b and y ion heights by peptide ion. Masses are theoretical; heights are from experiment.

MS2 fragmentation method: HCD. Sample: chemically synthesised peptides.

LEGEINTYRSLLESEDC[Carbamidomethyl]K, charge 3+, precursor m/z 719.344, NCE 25
147.113 1 y1
243.134 31 b2
300.155 4 b3
307.143 9 y2
422.170 1 y3
429.198 5 b4
440.689 1 y7^2
538.772 1 b9^2
542.282 1 b5
551.213 1 y4
582.288 2 b10^2
618.798 1 y10^2
638.245 5 y5
638.830 2 b11^2
656.325 1 b6
695.372 1 b12^2
700.330 3 y11^2
750.854 4 y12^2
757.373 1 b7
759.894 1 b13^2
767.288 5 y6
803.410 1 b14^2
807.875 17 y13^2
864.417 19 y14^2
880.372 6 y7
920.436 1 b8
925.444 1 b16^2
928.938 4 y15^2
957.449 100 y16^2
993.456 1 y8
1005.460 1 b17^2
1021.970 21 y17^2
1080.488 1 y9
1163.569 1 b10
1276.653 2 b11
1389.737 1 b12

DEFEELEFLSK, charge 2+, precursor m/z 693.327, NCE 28
147.113 15 y1
234.145 30 y2
245.077 100 b2
347.229 13 y3
392.145 17 b3
494.297 29 y4
521.188 7 b4
571.292 37 y9^2
623.340 34 y5
650.230 9 b5
736.424 46 y6
865.467 76 y7
994.509 72 y8
1141.578 49 y9

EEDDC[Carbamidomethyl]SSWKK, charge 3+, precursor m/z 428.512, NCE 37
147.113 100 y1
274.663 12 y4^2
275.208 63 y2
398.195 25 y6^2
461.287 26 y3
548.319 38 y4
635.351 74 y5
795.382 20 y6

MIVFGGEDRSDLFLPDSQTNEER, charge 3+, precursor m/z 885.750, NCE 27
175.119 6 y1
245.132 52 b2
304.162 7 y2
344.200 14 b3
538.236 63 y9^2
547.247 4 y4
594.778 11 y10^2
604.274 9 b11^2
648.295 9 y5
660.816 12 b12^2
776.353 4 y6
863.385 22 y7
903.935 4 y15^2
978.412 10 y8
1054.480 7 y18^2
1075.465 100 y9
1082.991 13 y19^2
1156.525 19 y20^2
1188.549 6 y10
1206.059 16 y21^2
1207.541 24 b11
1320.625 11 b12
1467.694 15 b13
1580.778 12 b14

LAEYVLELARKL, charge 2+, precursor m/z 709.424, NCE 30
132.102 1 y1
185.128 43 b2
260.197 9 y2
314.171 52 b3
416.298 11 y3
421.777 4 y7^2
471.311 6 y8^2
477.234 26 b4
487.335 24 y4
552.842 17 y9^2
576.303 18 b5
579.830 1 b10^2
600.419 31 y5
617.364 32 y10^2
643.877 3 b11^2
652.882 32 y11^2
689.387 5 b6
729.462 57 y6
818.429 4 b7
842.546 100 y7
931.513 1 b8
941.614 45 y8
1002.551 1 b9
1104.678 26 y9
1158.652 5 b10
1233.720 15 y10
1286.747 1 b11
1304.757 4 y11

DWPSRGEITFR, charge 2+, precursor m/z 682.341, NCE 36
175.119 15 y1
302.114 4 b2
322.187 2 y2
423.235 1 y3
439.746 1 y7^2
483.262 1 y8^2
531.788 11 y9^2
536.319 5 y4
624.828 100 y10^2
642.299 1 b5
665.362 1 y5
722.383 7 y6
828.363 3 b7
941.448 1 b8
1042.495 2 b9
1062.569 1 y9
1189.564 1 b10